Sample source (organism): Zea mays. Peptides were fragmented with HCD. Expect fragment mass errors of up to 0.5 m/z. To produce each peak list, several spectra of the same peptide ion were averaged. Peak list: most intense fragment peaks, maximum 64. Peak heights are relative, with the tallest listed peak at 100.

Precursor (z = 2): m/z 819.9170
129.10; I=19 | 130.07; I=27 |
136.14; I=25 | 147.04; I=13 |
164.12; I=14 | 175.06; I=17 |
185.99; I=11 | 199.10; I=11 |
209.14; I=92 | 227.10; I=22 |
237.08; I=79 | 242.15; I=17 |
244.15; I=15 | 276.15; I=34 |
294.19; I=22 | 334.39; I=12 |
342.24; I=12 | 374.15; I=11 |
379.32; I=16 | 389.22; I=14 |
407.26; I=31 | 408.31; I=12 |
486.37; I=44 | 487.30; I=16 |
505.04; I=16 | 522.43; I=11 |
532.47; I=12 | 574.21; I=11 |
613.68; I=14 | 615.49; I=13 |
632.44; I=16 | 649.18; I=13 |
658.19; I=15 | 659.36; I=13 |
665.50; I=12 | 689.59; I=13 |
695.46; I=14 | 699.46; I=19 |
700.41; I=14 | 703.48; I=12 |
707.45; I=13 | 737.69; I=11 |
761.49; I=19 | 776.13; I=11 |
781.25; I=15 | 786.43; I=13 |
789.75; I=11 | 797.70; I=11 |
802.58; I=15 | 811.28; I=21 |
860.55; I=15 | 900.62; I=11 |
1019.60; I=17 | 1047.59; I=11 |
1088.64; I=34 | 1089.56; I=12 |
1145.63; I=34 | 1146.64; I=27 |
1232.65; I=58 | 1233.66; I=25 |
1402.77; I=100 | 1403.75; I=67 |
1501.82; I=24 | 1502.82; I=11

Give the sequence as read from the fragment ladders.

The precursor ion at m/z 819.9170 carries charge 2+, so its neutral mass is 1637.819 Da.

The y series is read from the C-terminus and starts from water plus a proton (19.018):
y1 175.06: +156.04 = R
y2 276.15: +101.09 = T
y ion 632.44: +356.29 = an unresolved gap
y ion 761.49: +129.05 = E
y ion 1088.64: +327.15 = an unresolved gap
y ion 1145.63: +56.99 = G
y ion 1232.65: +87.02 = S
y ion 1402.77: +170.12 = perhaps A + V, or G + L/I (order unknown)
y ion 1501.82: +99.05 = V
From the final y ion to the whole peptide (MH+): 137.01 = H

For the b series, read from the N-terminus and start from a proton (1.007):
b2 237.08: +236.07 = perhaps H + V (order unknown)
b3 294.19: +57.11 = G
b4 407.26: +113.07 = L/I

That gives HVGLSG<327.15>E<356.29>TR; these steps do not settle the rest. Leu and Ile weigh the same, so both are written L.

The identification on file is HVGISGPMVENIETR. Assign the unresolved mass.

PMV accounts for the 327.15 gap (calc. 327.162).
NIE accounts for the 356.29 gap (calc. 356.170).
Its calculated mass is 1637.820 Da, and the precursor gives 1637.819.

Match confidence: 99%
Matched peaks: 175.06 [y1 +R] | 276.15 [y2 +T] | 632.44 [y5 +NIE] | 761.49 [y6 +E] | 1088.64 [y9 +PMV] | 1145.63 [y10 +G] | 1232.65 [y11 +S] | 1402.77 [y13 +GI] | 1501.82 [y14 +V] | 237.08 [b2 +HV] | 294.19 [b3 +G] | 407.26 [b4 +I] | 389.22 [b4-H2O] | 209.14 [a2] | 379.32 [a4] | 860.55 [y7 or b9-H2O] | 408.31 [b4 13C] | 1089.56 [y9 13C] | 1146.64 [y10 13C] | 1233.66 [y11 13C] | 1403.75 [y13 13C] | 1502.82 [y14 13C]